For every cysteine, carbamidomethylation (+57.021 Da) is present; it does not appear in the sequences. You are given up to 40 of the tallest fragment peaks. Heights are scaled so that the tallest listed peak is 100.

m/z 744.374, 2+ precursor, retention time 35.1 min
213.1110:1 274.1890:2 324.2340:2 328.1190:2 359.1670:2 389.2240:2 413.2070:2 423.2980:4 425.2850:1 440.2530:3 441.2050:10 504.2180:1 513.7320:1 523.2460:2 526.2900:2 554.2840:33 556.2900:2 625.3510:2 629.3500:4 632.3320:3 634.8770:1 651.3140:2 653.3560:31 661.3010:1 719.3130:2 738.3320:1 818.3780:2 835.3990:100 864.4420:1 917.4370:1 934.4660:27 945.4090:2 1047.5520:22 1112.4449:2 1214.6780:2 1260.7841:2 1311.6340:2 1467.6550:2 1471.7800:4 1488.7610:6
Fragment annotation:
mz,ion
274.1890,y2 +VR
651.3140,y5 +FN(deam)D
835.3990,y7 +PS
934.4660,y8 +V
1047.5520,y9 +L
629.3500,y11++ +PI
328.1190,b3 +DDP
441.2050,b4 +I
554.2840,b5 +L
653.3560,b6 +V
818.3780,y7-NH3
917.4370,y8-NH3
413.2070,a4
526.2900,a5
423.2980,internal PILV
Possible identities:
#1 DDPILVPSFN(deam)DVR | probable, 95%
Theoretical neutral mass: 1486.7304 Da; Cleavages seen: 7 of 12; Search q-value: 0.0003; Residues whose order the peaks leave open: P7-S8, F9-D11, V12-R13

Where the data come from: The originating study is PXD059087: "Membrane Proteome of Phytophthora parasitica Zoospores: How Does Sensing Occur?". The sample was taken from Phytophthora nicotianae. Recorded for this sample: material: zoospore flagella membrane fraction; time: zoospore stage; medium: V8 liquid medium, then 2% water agar for 7 days, zoospores released in water; extract: membrane-enriched (Mem-PER), SDS-PAGE gel band in-gel tryptic digest. Proteins were cut into peptides with trypsin. Data acquired on timsTOF Pro.